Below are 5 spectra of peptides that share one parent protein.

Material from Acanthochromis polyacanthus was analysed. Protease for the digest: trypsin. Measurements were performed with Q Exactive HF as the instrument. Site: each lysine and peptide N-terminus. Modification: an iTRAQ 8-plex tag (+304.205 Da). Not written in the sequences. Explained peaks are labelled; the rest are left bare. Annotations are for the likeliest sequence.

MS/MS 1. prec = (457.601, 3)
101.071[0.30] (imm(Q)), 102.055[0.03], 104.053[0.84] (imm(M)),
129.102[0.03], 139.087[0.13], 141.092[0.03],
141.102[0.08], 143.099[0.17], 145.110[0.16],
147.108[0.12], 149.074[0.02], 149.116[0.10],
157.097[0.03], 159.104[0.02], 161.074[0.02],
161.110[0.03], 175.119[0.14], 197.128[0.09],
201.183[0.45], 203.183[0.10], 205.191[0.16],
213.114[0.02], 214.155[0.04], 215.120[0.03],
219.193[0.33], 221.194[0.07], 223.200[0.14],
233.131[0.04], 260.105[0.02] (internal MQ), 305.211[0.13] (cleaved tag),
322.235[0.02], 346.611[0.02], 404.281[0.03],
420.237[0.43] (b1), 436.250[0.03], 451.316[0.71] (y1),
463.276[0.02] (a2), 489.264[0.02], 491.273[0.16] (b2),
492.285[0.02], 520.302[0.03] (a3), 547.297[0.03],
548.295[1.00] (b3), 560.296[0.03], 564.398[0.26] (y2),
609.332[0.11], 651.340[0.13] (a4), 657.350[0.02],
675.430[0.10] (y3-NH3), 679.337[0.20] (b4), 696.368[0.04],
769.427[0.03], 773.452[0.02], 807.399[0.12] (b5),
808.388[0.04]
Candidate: DAGMQLK (prob. 0.99)

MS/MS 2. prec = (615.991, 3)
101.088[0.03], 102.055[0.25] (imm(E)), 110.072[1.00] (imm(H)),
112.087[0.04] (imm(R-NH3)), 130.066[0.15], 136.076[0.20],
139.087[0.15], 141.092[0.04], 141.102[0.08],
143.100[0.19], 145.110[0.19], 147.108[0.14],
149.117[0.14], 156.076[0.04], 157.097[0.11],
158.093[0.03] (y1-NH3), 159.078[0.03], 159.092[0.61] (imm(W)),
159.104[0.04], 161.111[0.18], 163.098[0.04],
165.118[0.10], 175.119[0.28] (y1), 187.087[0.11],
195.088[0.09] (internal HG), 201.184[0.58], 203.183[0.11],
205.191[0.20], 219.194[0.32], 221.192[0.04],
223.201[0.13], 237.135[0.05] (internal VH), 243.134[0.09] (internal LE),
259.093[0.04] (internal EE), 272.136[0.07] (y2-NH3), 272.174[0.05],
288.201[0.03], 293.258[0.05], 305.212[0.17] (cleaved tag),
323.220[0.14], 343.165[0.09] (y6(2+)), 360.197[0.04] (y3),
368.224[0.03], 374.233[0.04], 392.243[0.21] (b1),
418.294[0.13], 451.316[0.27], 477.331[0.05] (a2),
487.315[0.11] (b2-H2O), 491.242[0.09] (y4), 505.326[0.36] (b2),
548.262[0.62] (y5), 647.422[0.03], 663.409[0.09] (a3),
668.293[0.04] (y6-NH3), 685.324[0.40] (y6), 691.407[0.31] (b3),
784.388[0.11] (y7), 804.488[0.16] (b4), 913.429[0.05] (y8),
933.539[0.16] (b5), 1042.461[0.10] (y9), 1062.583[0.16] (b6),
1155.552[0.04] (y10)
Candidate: SLWLEEVHGMANR (prob. 0.99)

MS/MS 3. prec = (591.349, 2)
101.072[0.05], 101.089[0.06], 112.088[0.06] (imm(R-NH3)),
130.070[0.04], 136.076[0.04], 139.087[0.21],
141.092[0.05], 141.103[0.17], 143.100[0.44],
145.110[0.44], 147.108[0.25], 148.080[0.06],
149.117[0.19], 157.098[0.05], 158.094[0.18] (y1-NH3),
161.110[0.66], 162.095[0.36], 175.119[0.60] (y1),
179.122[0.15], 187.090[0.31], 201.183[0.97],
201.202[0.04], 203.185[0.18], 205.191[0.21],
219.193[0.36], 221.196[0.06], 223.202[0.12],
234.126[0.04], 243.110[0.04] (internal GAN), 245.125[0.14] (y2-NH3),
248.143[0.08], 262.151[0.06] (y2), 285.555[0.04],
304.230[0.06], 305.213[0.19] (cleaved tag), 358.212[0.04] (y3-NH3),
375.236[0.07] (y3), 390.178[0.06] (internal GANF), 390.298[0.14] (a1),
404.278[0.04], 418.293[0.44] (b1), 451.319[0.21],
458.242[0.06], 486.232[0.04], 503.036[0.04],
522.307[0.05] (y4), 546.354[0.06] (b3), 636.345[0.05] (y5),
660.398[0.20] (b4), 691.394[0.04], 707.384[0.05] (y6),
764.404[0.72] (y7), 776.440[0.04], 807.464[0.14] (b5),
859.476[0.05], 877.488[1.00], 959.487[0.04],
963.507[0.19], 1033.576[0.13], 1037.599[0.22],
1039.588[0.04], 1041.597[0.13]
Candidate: IGANFLSR (prob. 0.99)

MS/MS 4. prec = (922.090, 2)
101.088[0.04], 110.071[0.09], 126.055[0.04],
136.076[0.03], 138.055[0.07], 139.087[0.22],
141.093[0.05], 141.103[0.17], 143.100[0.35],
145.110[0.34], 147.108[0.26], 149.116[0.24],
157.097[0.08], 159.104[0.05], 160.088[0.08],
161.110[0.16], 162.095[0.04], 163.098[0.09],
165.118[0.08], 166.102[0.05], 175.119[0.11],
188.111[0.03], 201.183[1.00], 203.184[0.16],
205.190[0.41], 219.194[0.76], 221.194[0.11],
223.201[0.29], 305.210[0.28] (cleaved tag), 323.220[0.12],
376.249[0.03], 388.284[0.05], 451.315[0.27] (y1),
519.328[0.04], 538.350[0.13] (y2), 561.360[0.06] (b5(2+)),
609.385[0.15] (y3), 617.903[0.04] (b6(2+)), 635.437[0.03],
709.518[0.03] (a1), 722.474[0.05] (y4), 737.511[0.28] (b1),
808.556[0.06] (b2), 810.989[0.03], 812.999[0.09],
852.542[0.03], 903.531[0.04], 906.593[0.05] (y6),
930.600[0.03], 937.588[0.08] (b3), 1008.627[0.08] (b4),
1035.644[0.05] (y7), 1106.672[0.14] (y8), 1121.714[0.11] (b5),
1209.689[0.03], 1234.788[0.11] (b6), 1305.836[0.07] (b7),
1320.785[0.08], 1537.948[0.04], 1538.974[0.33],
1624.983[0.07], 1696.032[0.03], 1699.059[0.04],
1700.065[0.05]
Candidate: KAEALIASK (prob. 0.99)

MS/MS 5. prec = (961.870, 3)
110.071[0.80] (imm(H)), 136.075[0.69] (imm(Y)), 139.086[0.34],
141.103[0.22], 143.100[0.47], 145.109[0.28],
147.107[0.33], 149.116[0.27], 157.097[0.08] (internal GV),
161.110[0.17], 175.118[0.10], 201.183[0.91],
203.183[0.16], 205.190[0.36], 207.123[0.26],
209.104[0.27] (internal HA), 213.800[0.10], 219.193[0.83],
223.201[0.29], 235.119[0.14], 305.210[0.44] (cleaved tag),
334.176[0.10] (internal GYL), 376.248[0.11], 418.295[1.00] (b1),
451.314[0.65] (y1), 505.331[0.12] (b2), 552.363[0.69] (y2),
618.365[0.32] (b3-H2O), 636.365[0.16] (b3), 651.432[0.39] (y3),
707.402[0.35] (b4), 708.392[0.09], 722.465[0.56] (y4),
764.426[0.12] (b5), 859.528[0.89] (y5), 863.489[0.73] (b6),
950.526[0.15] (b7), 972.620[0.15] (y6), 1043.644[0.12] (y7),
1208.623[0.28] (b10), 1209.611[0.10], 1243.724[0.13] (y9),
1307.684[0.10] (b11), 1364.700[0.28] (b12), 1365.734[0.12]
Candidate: ISMAGVSSGNVGYLAEAIHAVTK (prob. 0.99)

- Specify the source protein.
  Aspartate aminotransferase (A0A3Q1GDW7).

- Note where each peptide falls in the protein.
  KAEALIASK (80-88), IGANFLSR (138-145), DAGMQLK (169-175), SLWLEEVHGMANR (336-348), ISMAGVSSGNVGYLAEAIHAVTK (406-428).

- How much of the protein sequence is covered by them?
  The sequence coverage is 60 of 428 residues, equal to 14%.